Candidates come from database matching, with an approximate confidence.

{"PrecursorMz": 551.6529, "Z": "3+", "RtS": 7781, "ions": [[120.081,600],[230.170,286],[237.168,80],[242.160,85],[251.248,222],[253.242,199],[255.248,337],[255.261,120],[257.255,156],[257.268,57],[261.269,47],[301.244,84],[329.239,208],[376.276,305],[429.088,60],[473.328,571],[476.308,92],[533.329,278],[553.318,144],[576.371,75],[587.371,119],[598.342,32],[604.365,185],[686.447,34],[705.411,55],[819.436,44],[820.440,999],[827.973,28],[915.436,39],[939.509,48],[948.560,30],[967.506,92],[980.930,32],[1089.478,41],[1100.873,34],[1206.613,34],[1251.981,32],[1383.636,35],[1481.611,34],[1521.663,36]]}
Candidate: [TMT6plex]-VFGATDFVNPK[TMT6plex]
Confidence in the match: 0.99
Calculated monoisotopic mass: 1651.9339 Da; Bonds covered: 10 of 10; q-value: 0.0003; Stretches of unproven order: none
Marked peaks:
F immonium	120.081
whole tag	230.170
y2^2+	237.168
a1	301.244
b1	329.239
y1	376.276
y2	473.328
b2	476.308
b3	533.329
a4	576.371
y3	587.371
b4	604.365
y4	686.447
b5	705.411
b6	820.440
a7	939.509
b7	967.506

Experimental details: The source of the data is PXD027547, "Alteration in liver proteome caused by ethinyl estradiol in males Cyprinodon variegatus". The sample was sourced from Cyprinodon variegatus. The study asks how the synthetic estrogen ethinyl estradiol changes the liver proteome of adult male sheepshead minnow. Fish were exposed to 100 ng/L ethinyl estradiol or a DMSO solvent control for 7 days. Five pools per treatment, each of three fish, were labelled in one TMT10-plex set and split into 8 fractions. Recorded for this sample: run type: fraction series; material: liver; sex: male; TMT mix: 5 ethinyl estradiol 100 ng/L pools and 5 solvent control (DMSO) pools; time: 7 days exposure. Proteins were subjected to digestion with trypsin. Instrument: LTQ Orbitrap Elite.